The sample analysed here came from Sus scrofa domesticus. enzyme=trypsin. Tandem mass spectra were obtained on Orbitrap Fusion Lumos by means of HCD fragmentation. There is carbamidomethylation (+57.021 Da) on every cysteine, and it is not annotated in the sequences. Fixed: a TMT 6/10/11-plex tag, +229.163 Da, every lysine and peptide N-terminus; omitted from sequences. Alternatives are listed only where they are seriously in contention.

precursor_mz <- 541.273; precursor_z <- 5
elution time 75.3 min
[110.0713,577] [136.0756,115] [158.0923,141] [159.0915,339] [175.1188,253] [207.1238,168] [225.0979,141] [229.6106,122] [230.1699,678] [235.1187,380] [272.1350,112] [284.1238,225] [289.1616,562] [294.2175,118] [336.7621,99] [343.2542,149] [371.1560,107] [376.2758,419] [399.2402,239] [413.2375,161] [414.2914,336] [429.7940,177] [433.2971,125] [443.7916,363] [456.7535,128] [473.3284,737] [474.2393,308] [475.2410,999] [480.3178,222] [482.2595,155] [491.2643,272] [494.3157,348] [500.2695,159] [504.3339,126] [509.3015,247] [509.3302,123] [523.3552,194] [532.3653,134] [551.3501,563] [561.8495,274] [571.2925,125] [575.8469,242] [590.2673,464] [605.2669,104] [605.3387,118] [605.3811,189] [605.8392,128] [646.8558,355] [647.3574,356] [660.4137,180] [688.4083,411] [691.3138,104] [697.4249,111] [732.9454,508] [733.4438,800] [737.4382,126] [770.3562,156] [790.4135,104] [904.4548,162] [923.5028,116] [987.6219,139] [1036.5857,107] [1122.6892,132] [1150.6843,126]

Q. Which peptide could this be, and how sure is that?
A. LAHHHSSPLTPHSPADPTDWGGR [0.99]

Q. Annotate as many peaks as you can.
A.
y1	175.1188
y3	289.1616
y4	475.2410
y5	590.2673
y6	691.3138
b1	343.2542
b2	414.2914
b3	551.3501
b4	688.4083
b5²⁺	413.2375
b6²⁺	456.7535
b7²⁺	500.2695
b9²⁺	605.3387
y1-NH3	158.0923
y3-NH3	272.1350
y4-NH3²⁺	229.6106
y7-H2O	770.3562
b7-H2O²⁺	491.2643
b10-H2O²⁺	646.8558
a3	523.3552
a4	660.4137
int(PH-CO)	207.1238
int(HS)	225.0979
int(PH)	235.1187
int(PAD)	284.1238
int(SPAD)	371.1560
int(PHSPAD)	605.2669
immonium H	110.0713
immonium W	159.0915
tag ion	230.1699
b9²⁺ isotope	605.8392
b10-H2O²⁺ isotope	647.3574